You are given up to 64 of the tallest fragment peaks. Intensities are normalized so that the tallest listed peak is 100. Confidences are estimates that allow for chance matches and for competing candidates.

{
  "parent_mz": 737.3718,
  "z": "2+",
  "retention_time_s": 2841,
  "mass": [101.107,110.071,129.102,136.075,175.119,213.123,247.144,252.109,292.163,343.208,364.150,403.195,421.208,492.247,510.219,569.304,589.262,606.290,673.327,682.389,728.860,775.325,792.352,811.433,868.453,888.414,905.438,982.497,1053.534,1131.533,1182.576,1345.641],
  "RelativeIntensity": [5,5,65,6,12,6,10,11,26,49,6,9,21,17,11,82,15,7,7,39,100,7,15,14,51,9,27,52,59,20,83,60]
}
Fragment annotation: 101.11 = a1, 136.08 = Imm-Y, 175.12 = y1, 292.16 = b2, 343.21 = y3, 364.15 = internal YEA, 403.20 = b3-H2O, 421.21 = b3, 492.25 = b4, 569.30 = y5, 589.26 = b5-NH3, 606.29 = b5, 673.33 = y12^2+, 682.39 = y6, 728.86 = precursor-NH3^2+, 775.33 = b7-NH3, 792.35 = b7, 811.43 = y7, 868.45 = y8, 888.41 = b8-NH3, 905.44 = b8, 982.50 = y9, 1053.53 = y10, 1131.53 = b10, 1182.58 = y11, 1345.64 = y12
Peptide candidates:
- KYEANGELPEPAR	0.99
Modified residues: none
Chemical formula: C64H100N18O22
Theoretical neutral mass: 1472.7260 Da
Error: +2.1 ppm
Share of listed intensity explained: 88%
Bonds covered: 10 of 12
Source protein: Adenosylhomocysteinase (POCTA_138.1.T0090144, A0A8S1SFF9)
Location: 149-161
Order not fixed by the main ion series: P9-E10, P11-A12

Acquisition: The digesting enzyme was trypsin. Recorded on LTQ Orbitrap Elite.